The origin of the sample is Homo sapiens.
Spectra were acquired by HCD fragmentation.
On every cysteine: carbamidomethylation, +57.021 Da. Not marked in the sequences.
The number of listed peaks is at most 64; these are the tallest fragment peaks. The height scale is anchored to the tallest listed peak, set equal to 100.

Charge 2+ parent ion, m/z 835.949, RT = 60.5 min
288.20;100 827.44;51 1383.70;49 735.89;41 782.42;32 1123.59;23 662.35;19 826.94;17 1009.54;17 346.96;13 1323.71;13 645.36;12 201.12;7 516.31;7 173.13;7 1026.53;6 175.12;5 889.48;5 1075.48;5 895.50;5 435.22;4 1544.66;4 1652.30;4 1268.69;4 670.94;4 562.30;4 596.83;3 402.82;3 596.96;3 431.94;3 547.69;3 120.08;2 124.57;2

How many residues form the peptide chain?
It has 14 residues.

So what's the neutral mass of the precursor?
1669.883 Da, from (m/z − 1.00728) × 2.

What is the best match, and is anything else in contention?
SIFSLNNLHELDLR - 0.99

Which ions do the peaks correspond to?
F immonium	120.08
a2	173.13
y1	175.12
b2	201.12
y2	288.20
b4	435.22
y4	516.31
y9^2+	562.30
y5	645.36
b6	662.35
y12^2+	735.89
y6	782.42
prec-H2O^2+	826.94
prec-NH3^2+	827.44
b8	889.48
y7	895.50
y8	1009.54
b9	1026.53
y9	1123.59
b11	1268.69
y11	1323.71
b12	1383.70